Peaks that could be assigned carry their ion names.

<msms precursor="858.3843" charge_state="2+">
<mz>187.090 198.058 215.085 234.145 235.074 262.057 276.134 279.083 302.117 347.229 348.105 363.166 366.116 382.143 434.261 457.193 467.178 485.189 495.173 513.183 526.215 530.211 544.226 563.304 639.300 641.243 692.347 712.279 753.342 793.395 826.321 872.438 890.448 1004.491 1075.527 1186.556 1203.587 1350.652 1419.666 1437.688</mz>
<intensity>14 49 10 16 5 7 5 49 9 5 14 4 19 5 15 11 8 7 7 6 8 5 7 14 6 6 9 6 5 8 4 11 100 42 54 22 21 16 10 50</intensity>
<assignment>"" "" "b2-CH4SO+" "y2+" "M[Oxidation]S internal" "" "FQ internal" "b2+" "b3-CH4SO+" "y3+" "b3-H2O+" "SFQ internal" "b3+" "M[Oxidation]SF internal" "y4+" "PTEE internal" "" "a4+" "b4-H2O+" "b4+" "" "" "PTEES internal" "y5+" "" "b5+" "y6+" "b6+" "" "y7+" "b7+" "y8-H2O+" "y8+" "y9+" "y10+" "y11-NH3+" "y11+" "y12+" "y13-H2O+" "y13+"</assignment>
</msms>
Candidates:
1. MM[Oxidation]SFQANPTEESISK: 70%
2. M[Oxidation]MSFQANPTEESISK: 30%
The fragments leave the site open.
Source protein: DNA-directed RNA polymerases I, II, and III subunit RPABC1 (RPB5, P20434)
Precursor neutral mass: 1714.754 Da

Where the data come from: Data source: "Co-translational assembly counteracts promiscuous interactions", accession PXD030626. Source organism: Saccharomyces cerevisiae. The sample: material: affinity pull-down eluate. Cleavage enzyme: trypsin. Tandem mass spectra were obtained on Orbitrap Fusion Lumos. Fragment peaks have been charge-reduced to 1+ wherever their charge could be determined.